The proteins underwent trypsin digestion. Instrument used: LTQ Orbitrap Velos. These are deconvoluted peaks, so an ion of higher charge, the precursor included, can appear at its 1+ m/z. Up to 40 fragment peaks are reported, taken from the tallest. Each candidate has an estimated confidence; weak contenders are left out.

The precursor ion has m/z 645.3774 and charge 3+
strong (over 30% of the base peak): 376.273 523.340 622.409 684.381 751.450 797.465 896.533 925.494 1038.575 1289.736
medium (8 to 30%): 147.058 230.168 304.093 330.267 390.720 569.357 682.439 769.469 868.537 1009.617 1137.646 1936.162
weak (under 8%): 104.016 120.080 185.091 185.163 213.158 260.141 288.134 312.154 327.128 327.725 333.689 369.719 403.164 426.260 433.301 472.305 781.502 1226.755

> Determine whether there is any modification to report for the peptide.
Yes, the peptide has a TMT 6/10/11-plex tag on K4, propionamide on C8 and a TMT 6/10/11-plex tag on K12.

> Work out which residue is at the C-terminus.
That is lysine (K).

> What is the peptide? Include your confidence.
DPNK[TMT6plex]LVLC[Propionamide]EVFK[TMT6plex]
P(correct): 99%
Alternative assignments: nothing close

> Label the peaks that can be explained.
523.340: y2; 684.381: b4; 1038.575: y6; 925.494: y5; 797.465: b5; 896.533: b6; 622.409: y3; 751.450: y4; 376.273: y1; 230.168: cleaved tag; 569.357: int. PNK[TMT6plex]; 1009.617: b7; 682.439: int. PNK[TMT6plex]L; 769.469: a5; 390.720: b5-NH3^2; 868.537: a6; 304.093: int. C[Propionamide]E; 1137.646: y7; 781.502: int. PNK[TMT6plex]LV; 288.134: int. LC[Propionamide]; 213.158: int. LV; 260.141: int. LC[Propionamide]-CO; 185.163: int. LV-CO; 333.689: b4-H2O^2; 327.128: b3; 403.164: int. C[Propionamide]EV; 185.091: a2; 472.305: int. NK[TMT6plex]; 120.080: imm. F

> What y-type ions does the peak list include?
y1, y2, y3, y4, y5, y6 and y7.

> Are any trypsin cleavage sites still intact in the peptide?
1, after K4.

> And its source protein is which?
Glutamine synthetase (Glul, P15105), residues 92 to 103.

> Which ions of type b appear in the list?
b3, b4, b5, b6 and b7.